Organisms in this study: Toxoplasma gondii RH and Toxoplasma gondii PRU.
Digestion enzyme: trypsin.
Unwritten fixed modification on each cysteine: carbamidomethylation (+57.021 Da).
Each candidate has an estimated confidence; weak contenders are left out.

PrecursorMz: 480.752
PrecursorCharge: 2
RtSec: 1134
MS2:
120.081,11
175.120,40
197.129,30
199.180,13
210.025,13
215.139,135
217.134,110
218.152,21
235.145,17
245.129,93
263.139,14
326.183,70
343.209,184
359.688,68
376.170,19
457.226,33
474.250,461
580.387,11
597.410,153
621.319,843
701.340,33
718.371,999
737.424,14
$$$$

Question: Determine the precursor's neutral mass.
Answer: Take the m/z, subtract 1.00728, multiply what remains by 2, and you get 959.489 Da.

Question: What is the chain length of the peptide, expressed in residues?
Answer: It contains 8 residues.

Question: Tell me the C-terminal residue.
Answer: Arginine, symbol R.

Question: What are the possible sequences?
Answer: EIPFMPAR 0.99

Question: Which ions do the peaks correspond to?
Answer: y1 175.120 | y3 343.209 | y4 474.250 | y5 621.319 | y6 718.371 | y6^2+ 359.688 | y3-17 326.183 | y4-17 457.226 | y6-17 701.340 | a2 215.139 | PF-28 internal 217.134 | PF internal 245.129 | PFM internal 376.170 | imm(F) 120.081

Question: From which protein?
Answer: aconitate hydratase (BN1205_067770, B9Q836, Toxoplasma gondii), residues 230 to 237.